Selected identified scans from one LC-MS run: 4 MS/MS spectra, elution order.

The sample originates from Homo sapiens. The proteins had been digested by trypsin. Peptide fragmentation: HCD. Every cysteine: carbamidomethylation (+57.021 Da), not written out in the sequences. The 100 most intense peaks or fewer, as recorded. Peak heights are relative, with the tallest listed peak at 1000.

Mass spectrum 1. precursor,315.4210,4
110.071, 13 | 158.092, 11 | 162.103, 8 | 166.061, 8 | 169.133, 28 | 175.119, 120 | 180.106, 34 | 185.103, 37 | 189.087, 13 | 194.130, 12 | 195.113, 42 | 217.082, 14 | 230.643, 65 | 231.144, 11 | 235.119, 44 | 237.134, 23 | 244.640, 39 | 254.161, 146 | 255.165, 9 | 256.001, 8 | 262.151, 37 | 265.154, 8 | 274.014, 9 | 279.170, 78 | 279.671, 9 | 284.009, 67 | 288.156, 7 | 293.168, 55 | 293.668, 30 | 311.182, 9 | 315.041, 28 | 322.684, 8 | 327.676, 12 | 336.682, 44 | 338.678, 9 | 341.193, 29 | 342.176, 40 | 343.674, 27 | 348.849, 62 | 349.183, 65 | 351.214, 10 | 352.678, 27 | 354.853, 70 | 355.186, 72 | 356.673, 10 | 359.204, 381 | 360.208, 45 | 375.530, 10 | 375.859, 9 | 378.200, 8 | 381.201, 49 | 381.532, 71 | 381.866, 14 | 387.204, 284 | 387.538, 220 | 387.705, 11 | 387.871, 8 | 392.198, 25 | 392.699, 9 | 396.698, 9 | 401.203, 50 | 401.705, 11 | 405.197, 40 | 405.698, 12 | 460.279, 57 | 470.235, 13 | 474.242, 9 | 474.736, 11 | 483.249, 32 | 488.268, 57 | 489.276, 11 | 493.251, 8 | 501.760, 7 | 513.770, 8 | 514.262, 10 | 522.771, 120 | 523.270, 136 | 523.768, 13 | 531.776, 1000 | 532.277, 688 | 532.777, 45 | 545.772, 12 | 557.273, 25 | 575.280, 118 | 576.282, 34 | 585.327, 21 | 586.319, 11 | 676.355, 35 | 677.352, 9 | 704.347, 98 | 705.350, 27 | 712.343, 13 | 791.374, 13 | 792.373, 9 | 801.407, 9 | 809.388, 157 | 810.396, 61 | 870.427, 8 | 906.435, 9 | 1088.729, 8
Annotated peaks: 175.119: y1 +R, 262.151: y2 +S, 359.204: y3 +P, 180.106: y3(2+), 575.280: y5 +SE, 712.343: y6 +H, 356.673: y6(2+), 809.388: y7 +P, 405.197: y7(2+), 483.249: y8(2+) +R, 531.776: y9(2+) +P, 354.853: y9(3+), 387.204: y10(3+) +P, 158.092: y1-17, 341.193: y3-18, 342.176: y3-17, 470.235: y4-18, 557.273: y5-18, 791.374: y7-18, 474.242: y8-18(2+), 474.736: y8-17(2+), 522.771: y9-18(2+), 169.133: a2, 189.087: int. SE-28, 195.113: int. PP, 217.082: int. SE, 235.119: int. PH, 254.161: int. PR, 351.214: int. PPR, 585.327: int. PPRPH, 704.347: int. PRPHSE, 110.071: immonium H, 255.165: int. PR+i, 355.186: y9(3+)+i, 360.208: y3+i, 387.538: y10(3+)+i, 387.871: y10(3+)+2i, 405.698: y7(2+)+i, 523.270: y9-18(2+)+i, 523.768: y9-18(2+)+2i, 532.277: y9(2+)+i, 532.777: y9(2+)+2i, 576.282: y5+i, 705.350: int. PRPHSE+i, 792.373: y7-18+i, 810.396: y7+i
Candidates: {"VPPRPHSEPSR": "99%"}
Chemical formula: C54H87N19O16
Order not shown by the fragments: S7-E8

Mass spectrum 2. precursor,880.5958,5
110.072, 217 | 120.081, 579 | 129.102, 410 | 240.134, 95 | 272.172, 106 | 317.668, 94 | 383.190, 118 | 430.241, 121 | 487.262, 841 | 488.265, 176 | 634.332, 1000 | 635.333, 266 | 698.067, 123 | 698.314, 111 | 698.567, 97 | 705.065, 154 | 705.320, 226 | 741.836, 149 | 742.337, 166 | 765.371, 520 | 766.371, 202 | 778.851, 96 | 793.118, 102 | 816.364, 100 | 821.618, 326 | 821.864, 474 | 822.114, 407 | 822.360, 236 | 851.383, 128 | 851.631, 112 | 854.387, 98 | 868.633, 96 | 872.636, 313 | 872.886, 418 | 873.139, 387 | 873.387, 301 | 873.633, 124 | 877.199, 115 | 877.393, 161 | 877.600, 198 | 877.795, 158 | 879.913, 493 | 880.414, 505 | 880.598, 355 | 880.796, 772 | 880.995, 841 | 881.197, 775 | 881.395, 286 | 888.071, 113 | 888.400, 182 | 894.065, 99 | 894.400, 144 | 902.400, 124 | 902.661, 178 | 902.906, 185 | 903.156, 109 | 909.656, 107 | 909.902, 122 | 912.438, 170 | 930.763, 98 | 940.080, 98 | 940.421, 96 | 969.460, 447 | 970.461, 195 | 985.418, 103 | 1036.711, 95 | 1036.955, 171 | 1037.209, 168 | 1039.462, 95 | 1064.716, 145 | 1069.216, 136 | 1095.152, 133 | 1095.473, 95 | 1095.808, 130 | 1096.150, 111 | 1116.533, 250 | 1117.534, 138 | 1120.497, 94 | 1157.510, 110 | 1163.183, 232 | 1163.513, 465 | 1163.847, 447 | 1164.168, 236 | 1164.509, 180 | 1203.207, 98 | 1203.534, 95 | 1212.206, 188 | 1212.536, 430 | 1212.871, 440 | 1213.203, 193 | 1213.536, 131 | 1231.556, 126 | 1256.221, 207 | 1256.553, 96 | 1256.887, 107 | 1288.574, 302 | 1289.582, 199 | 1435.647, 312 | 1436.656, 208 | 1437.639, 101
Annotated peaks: 272.172: y2 +PR, 430.241: y4 +GT, 487.262: y5 +G, 634.332: y6 +F, 317.668: y6(2+), 765.371: y7 +M, 383.190: y7(2+), 912.438: y8 +F, 969.460: y9 +G, 1116.533: y10 +F, 1231.556: y11 +D, 1288.574: y12 +G, 1435.647: y13 +F, 985.418: b8, 894.065: b24(3+), 1095.152: b29(3+), 1163.183: b31(3+) +FG, 1212.206: b32(3+) +F, 851.383: y15-18(2+), 240.134: b2-17, 120.081: b2-18(2+), 877.199: precursor-17(5+), 880.598: precursor(5+), 110.072: immonium H, 488.265: y5+i, 635.333: y6+i, 766.371: y7+i, 877.393: precursor-17(5+)+i, 877.600: precursor-17(5+)+2i, 877.795: precursor-17(5+)+3i, 880.796: precursor(5+)+i, 880.995: precursor(5+)+2i, 881.197: precursor(5+)+3i, 894.400: b24(3+)+i, 970.461: y9+i, 1117.534: y10+i, 1163.513: b31(3+)+i, 1163.847: b31(3+)+2i, 1212.536: b32(3+)+i, 1212.871: b32(3+)+2i, 1213.203: b32(3+)+3i, 1289.582: y12+i, 1436.656: y13+i
Candidates: {"KQYDTYGEEGLKDGHQSSHGDIFSHFFGDFGFMFGGTPR": "98%"}
Chemical formula: C199H272N52O61S
Order not shown by the fragments: K1-E8, E9-S24, H25-F26, G36-T37, P38-R39

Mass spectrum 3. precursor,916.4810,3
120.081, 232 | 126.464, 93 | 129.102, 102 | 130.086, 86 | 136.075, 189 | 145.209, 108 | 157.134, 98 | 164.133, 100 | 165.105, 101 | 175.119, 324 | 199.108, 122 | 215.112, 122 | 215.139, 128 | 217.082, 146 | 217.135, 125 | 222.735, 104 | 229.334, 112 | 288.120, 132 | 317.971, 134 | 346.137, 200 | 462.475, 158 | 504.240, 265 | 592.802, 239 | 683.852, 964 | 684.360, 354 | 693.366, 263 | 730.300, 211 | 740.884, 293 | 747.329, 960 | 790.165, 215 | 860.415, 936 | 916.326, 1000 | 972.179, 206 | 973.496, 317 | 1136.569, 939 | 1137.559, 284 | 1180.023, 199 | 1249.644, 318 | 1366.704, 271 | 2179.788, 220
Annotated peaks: 175.119: y1 +R, 504.240: y4 +DVD, 747.329: y6 +QD, 860.415: y7 +L, 973.496: y8 +L, 1136.569: y9 +Y, 1249.644: y10 +L, 592.802: b10(2+), 730.300: y6-17, 1366.704: b12-18, 683.852: b12-18(2+), 740.884: b13-17(2+), 157.134: a2, 136.075: immonium Y, 684.360: b12-18(2+)+i
Candidates: {"AILELHYSQELSLLYLLQDDVDR with an M+1 precursor": "90%"}
Chemical formula: C124H196N30O40
Order not shown by the fragments: A1-E10, L11-L13, Q18-D19, D20-D22

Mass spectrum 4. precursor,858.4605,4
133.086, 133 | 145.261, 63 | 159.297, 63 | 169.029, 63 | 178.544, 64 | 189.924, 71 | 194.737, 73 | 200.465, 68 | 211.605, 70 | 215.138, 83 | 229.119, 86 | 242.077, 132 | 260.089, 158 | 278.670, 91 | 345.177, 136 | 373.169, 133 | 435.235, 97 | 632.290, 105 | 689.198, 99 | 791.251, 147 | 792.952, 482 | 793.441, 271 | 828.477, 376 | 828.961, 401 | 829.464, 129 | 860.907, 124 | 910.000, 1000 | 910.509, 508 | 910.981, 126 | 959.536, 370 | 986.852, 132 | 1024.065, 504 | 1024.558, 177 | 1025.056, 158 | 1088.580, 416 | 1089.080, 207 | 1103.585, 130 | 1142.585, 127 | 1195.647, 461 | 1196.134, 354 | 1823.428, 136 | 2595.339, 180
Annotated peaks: 792.952: y14(2+), 828.477: y15(2+) +A, 910.000: y16(2+) +Y, 959.536: y17(2+) +V, 1024.065: y18(2+) +E, 1088.580: y19(2+) +E, 1195.647: y21(2+) +TL, 260.089: b3 +GSD, 373.169: b4 +I, 1142.585: b11, 242.077: b3-18, 345.177: a4, 215.138: int. TL, 229.119: int. DI, 910.509: y16(2+)+i, 1024.558: y18(2+)+i, 1025.056: y18(2+)+2i, 1089.080: y19(2+)+i
Candidates: {"GSDIIVDLEVTLEEVYAGNFVEVVRNKPVAR": "90%"}
Chemical formula: C153H248N40O49
Order not shown by the fragments: G1-D3, I5-V10, G18-R31